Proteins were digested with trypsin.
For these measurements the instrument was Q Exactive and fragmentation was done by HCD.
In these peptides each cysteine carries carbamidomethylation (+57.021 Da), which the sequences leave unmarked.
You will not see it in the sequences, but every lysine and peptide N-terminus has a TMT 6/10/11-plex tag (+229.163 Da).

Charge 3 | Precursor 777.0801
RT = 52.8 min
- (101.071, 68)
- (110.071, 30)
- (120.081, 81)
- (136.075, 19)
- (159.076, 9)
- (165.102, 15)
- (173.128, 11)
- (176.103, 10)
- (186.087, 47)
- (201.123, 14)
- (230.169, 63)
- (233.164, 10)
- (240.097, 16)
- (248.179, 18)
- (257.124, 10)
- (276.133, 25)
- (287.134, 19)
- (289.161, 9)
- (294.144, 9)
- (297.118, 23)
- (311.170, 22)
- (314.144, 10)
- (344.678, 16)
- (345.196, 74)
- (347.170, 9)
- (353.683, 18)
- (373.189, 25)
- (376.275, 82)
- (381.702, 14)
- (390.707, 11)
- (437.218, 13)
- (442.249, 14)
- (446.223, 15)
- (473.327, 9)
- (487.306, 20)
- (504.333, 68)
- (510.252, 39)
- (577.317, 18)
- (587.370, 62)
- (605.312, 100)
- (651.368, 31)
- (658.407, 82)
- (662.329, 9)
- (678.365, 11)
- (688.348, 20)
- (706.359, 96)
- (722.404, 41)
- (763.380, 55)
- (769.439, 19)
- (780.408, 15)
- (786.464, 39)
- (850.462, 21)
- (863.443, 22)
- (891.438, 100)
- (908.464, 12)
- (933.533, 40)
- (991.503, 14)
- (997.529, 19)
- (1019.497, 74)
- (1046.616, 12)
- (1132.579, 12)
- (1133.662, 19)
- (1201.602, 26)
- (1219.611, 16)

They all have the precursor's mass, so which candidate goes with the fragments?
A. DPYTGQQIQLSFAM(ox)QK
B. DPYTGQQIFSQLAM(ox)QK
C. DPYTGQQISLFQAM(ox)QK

The answer is C. How many b and y ions does each candidate match? 12 for A, 12 for B and 15 for C.

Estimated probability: 0.99
Explained peaks: 101.071 [Imm-Q], 120.081 [Imm-F], 136.075 [Imm-Y], 159.076 [int(TG)], 173.128 [int(IS-CO)], 186.087 [int(GQ)], 201.123 [int(IS)], 230.169 [tag ion], 257.124 [int(QQ)], 276.133 [int(FQ)], 287.134 [int(TGQ)], 314.144 [int(GQQ)], 345.196 [b1], 347.170 [int(FQA)], 376.275 [y1], 442.249 [b2], 487.306 [y2-NH3], 504.333 [y2], 577.317 [a3], 587.370 [y3-CH4SO], 605.312 [b3], 651.368 [y3], 658.407 [y4-CH4SO], 678.365 [a4], 688.348 [b4-H2O], 706.359 [b4], 722.404 [y4], 763.380 [b5], 786.464 [y5-CH4SO], 850.462 [y5], 863.443 [a6], 891.438 [b6], 933.533 [y6-CH4SO], 991.503 [a7], 997.529 [y6], 1019.497 [b7], 1046.616 [y7-CH4SO], 1132.579 [b8], 1201.602 [b9-H2O], 1219.611 [b9]